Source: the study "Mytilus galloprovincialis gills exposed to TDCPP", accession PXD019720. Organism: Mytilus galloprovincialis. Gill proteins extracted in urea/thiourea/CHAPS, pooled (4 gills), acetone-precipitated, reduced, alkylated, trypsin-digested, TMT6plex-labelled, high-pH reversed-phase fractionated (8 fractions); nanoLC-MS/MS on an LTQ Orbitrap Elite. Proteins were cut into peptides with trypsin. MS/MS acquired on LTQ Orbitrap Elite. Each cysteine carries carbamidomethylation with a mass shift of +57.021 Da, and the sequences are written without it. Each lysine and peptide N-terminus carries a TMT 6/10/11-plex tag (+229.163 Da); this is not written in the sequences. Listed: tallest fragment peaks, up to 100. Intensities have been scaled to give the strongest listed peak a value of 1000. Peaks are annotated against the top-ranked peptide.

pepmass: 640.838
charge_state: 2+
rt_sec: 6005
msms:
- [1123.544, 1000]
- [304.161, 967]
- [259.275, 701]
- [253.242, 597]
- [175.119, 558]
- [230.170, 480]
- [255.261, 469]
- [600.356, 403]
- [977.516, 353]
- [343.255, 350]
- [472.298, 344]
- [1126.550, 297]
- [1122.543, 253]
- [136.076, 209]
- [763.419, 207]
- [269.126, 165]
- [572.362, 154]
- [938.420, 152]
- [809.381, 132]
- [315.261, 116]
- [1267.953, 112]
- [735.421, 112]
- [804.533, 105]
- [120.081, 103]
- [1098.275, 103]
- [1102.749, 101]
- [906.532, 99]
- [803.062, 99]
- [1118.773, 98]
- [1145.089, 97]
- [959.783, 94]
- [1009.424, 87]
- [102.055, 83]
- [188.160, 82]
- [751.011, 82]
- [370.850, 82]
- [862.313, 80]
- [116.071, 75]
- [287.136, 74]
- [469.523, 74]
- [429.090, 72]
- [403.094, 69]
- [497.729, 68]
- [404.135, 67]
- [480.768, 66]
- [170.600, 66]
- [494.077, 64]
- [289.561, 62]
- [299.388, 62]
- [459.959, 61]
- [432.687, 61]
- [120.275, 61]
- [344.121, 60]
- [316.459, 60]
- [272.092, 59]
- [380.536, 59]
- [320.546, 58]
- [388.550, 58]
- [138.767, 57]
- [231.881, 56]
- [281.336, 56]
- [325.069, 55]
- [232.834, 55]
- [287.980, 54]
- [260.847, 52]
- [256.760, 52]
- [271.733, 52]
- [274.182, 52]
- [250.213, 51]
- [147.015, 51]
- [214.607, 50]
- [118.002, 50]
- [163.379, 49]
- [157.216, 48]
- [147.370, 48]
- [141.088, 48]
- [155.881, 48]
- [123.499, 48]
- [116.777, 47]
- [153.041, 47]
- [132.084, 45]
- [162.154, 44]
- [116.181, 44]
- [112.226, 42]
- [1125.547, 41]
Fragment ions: y1 +R at 175.12, y2 +E at 304.16, y6 at 809.38, y7 +E at 938.42, b1 +L at 343.26, b2 +E at 472.30, b3 +Q at 600.36, b4 +Y at 763.42, b6 +VD at 977.52, y2-NH3 at 287.14, a1 at 315.26, a3 at 572.36, a4 at 735.42, imm E at 102.06, imm Y at 136.08, cleaved tag at 230.17
Top hit: LEQYVDER [firm]
Chemical formula: C53[13C]4H90N13[15N]O19 | Bonds covered: 6 of 7 | Source protein: Intraflagellar transport protein 172 (MGAL_10B000376, A0A8B6GRL5) | Location: 202-209 | Neutral mass: 1279.661 Da | Order not fixed by the main ion series: V5-D6